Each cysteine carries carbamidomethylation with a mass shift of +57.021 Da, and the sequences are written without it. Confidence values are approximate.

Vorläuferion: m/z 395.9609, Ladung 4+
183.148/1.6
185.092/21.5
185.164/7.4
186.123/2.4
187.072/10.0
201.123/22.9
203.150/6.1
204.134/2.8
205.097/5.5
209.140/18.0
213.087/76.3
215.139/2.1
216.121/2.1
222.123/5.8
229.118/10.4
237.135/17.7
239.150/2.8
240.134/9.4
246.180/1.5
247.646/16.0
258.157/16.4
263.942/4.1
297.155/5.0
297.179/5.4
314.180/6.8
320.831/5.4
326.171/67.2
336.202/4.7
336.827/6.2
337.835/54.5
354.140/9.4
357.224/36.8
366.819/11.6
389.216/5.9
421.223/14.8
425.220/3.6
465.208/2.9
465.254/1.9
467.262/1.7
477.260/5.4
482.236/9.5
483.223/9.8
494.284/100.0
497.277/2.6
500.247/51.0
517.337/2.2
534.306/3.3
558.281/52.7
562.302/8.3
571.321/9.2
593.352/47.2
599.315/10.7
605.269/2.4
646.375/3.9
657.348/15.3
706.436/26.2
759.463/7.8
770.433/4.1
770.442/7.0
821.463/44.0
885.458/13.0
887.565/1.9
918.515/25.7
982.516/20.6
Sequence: KQGEGVPDLVHVM[Oxidation]R (prob. 99%)
Modifications: oxidation on M13; Elemental formula: C67H113N21O21S; Calculated monoisotopic mass: 1579.8141 Da; Error: +0.3 ppm; Matched intensity: 62%; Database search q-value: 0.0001; From protein: Protein phosphatase 1A (PPM1A, P35813); Residues: 322-335; Taxon: Homo sapiens; Precursor neutral mass: 1579.814 Da; Order not shown by the fragments: K1-G3, E4-G5, V12-R14
Annotated peaks:
239.150 → b2-H2O+
240.134 → b2-NH3+
258.157 → y2-CH4SO+
297.155 → b3-NH3+
314.180 → b3+
326.171 → int. PDL
336.202 → int. VHV
357.224 → y3-CH4SO+
421.223 → y3+
482.236 → b5-H2O+
483.223 → b5-NH3+
494.284 → y4-CH4SO+
500.247 → b5+
558.281 → y4+
562.302 → int. PDLVH
571.321 → a6+
593.352 → y5-CH4SO+
599.315 → b6+
657.348 → y5+
706.436 → y6-CH4SO+
770.433 → y6+
821.463 → y7-CH4SO+
885.458 → y7+
918.515 → y8-CH4SO+
982.516 → y8+

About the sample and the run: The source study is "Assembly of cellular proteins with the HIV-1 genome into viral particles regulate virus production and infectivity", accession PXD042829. The specimen is from Homo sapiens. Sample details: strain: SupT1; material: Flag immunoprecipitate from cell lysate. The sample was digested using trypsin. The peptides were measured on Q Exactive. These are deconvoluted peaks, so an ion of higher charge, the precursor included, can appear at its 1+ m/z.